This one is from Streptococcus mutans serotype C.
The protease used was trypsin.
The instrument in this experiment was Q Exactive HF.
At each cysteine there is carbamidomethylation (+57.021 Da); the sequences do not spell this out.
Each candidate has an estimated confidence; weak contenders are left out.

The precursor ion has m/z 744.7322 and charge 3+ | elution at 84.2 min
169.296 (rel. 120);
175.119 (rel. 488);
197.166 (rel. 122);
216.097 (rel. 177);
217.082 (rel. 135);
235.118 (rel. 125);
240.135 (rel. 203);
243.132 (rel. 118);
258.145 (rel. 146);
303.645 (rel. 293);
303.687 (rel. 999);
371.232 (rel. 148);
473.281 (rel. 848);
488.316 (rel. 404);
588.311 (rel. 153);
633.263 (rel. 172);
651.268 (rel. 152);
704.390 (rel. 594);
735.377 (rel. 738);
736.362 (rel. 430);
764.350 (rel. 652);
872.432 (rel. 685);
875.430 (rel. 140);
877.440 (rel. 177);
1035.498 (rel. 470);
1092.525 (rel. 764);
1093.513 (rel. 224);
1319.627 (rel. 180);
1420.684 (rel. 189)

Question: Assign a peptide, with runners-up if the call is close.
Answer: KELISQLTNLGYHFDGLQR
Confidence: 99%

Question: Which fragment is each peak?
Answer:
y1: 175.119
int. SQ: 216.097
b2-H2O: 240.135
int. EL: 243.132
b2: 258.145
b3: 371.232
y4: 473.281
y5: 588.311
y6: 735.377
y7: 872.432
y8: 1035.498
y9: 1092.525
y11: 1319.627
y12: 1420.684

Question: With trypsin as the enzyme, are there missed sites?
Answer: The peptide has 1, after K1.